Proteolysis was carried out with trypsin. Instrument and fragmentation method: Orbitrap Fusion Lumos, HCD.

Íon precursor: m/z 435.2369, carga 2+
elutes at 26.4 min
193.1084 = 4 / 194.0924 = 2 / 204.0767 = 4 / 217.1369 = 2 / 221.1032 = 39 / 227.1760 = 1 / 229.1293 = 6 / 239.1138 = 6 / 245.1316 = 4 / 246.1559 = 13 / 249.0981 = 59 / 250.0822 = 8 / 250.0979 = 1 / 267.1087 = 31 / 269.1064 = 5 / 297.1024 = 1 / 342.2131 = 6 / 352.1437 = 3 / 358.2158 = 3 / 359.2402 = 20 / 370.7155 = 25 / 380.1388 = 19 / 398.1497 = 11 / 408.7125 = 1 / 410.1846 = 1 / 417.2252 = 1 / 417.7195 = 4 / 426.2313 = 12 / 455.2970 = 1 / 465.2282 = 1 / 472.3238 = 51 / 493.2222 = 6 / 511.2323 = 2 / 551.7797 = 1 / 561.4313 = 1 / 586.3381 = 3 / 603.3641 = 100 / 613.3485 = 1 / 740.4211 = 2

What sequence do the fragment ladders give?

Precursor m/z 435.2369, charge 2+, neutral mass 868.459 Da.

Here is the y series, read from the C-terminus and starting from water plus a proton (19.018):
y2 246.1559: +227.1381 = a gap consistent with A + R, or L/I + N, or Q + V
y3 359.2402: +113.0843 = L/I
y4 472.3238: +113.0836 = L/I
y5 603.3641: +131.0403 = M
y6 740.4211: +137.0570 = H
Mass difference, last y ion to MH+: 129.05 = E

b fragments, read from the N-terminus, starting with one proton (1.007):
b2 267.1087: +266.1014 = a gap consistent with E + H
b3 398.1497: +131.0410 = M
b4 511.2323: +113.0826 = L/I
Subtracting water and the last b ion from MH+: 340.22 = a gap, not read here

Together the steps give EHMLL<227.1381>, with each open stretch written as its mass. Each L may be isoleucine.

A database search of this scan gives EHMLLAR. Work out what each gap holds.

AR weighs 227.138, for the gap of 227.1381.
Whole peptide: calculated 868.459 Da, measured 868.459.

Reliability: firm, 99%
Interpreted peaks: 246.1559: y_2; 359.2402: y_3; 472.3238: y_4; 603.3641: y_5; 740.4211: y_6; 370.7155: y_6^2+; 267.1087: b_2; 398.1497: b_3; 511.2323: b_4; 229.1293: y_2-NH3; 342.2131: y_3-NH3; 455.2970: y_4-NH3; 586.3381: y_5-NH3; 249.0981: b_2-H2O; 380.1388: b_3-H2O; 493.2222: b_4-H2O; 239.1138: a_2; 426.2313: p-H2O^2+; 217.1369: ML-CO internal; 227.1760: LL internal; 245.1316: ML internal; 269.1064: HM internal; 358.2158: MLL internal